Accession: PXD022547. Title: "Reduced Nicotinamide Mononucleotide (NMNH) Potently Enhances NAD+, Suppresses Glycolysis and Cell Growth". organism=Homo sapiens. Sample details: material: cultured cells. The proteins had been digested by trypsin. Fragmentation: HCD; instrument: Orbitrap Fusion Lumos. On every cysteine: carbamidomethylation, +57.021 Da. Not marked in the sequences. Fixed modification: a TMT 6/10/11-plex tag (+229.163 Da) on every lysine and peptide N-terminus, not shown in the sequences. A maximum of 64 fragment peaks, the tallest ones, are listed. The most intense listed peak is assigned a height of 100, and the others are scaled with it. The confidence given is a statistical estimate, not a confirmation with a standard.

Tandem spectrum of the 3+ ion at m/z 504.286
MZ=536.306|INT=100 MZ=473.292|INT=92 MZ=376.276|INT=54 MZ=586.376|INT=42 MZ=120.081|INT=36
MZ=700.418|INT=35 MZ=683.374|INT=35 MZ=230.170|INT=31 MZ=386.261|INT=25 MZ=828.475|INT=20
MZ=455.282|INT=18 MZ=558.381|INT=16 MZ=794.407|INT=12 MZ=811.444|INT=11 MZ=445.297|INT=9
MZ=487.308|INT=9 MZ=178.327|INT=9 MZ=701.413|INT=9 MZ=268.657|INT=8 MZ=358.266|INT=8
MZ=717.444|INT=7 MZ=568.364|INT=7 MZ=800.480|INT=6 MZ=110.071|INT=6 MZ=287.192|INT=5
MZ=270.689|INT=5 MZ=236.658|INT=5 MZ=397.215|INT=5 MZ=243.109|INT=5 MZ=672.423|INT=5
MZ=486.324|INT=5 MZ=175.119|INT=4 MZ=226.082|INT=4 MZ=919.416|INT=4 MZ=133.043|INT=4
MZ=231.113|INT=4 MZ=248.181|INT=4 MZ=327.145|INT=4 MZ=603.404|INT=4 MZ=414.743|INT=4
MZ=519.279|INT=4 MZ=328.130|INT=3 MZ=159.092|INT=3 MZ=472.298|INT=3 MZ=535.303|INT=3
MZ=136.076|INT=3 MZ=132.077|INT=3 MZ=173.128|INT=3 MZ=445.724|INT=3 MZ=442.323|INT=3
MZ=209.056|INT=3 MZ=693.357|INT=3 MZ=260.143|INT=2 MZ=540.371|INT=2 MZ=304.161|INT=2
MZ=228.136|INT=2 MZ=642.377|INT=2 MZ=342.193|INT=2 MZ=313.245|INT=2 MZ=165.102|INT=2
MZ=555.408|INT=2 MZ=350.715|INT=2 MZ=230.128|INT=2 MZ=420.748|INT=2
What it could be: {"GVSINQFCK": "99%"}
Modified residues: only the fixed ones
Chemical formula: C61[13C]8H113N15[15N]2O18S
Explained intensity: 79%
Backbone bonds with an ion: 8 of 8
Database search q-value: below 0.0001
Protein match: Large ribosomal subunit protein uL11m (MRPL11, Q9Y3B7)
Protein positions: 43-51
Observed mass: 1509.836 Da
Fragment assignments:
MZ=536.306|INT=100(y2) MZ=473.292|INT=92(b3) MZ=376.276|INT=54(y1) MZ=586.376|INT=42(b4) MZ=120.081|INT=36(imm. F)
MZ=700.418|INT=35(b5) MZ=683.374|INT=35(y3) MZ=230.170|INT=31(tag ion) MZ=386.261|INT=25(b2) MZ=828.475|INT=20(b6)
MZ=455.282|INT=18(b3-H2O) MZ=558.381|INT=16(a4) MZ=794.407|INT=12(y4-NH3) MZ=811.444|INT=11(none) MZ=445.297|INT=9(a3)
MZ=487.308|INT=9(none) MZ=178.327|INT=9(none) MZ=701.413|INT=9(none) MZ=268.657|INT=8(y2^2+) MZ=358.266|INT=8(a2)
MZ=717.444|INT=7(none) MZ=568.364|INT=7(b4-H2O) MZ=800.480|INT=6(a6) MZ=110.071|INT=6(none) MZ=287.192|INT=5(b1)
MZ=270.689|INT=5(none) MZ=236.658|INT=5(none) MZ=397.215|INT=5(none) MZ=243.109|INT=5(int. NQ) MZ=672.423|INT=5(a5)
MZ=486.324|INT=5(none) MZ=175.119|INT=4(none) MZ=226.082|INT=4(none) MZ=919.416|INT=4(none) MZ=133.043|INT=4(imm. C(cam))
MZ=231.113|INT=4(none) MZ=248.181|INT=4(none) MZ=327.145|INT=4(none) MZ=603.404|INT=4(none) MZ=414.743|INT=4(none)
MZ=519.279|INT=4(y2-NH3) MZ=328.130|INT=3(none) MZ=159.092|INT=3(none) MZ=472.298|INT=3(none) MZ=535.303|INT=3(none)
MZ=136.076|INT=3(none) MZ=132.077|INT=3(none) MZ=173.128|INT=3(none) MZ=445.724|INT=3(none) MZ=442.323|INT=3(none)
MZ=209.056|INT=3(none) MZ=693.357|INT=3(none) MZ=260.143|INT=2(y2-NH3^2+) MZ=540.371|INT=2(none) MZ=304.161|INT=2(none)
MZ=228.136|INT=2(int. IN) MZ=642.377|INT=2(none) MZ=342.193|INT=2(y3^2+) MZ=313.245|INT=2(none) MZ=165.102|INT=2(none)
MZ=555.408|INT=2(none) MZ=350.715|INT=2(none) MZ=230.128|INT=2(none) MZ=420.748|INT=2(none)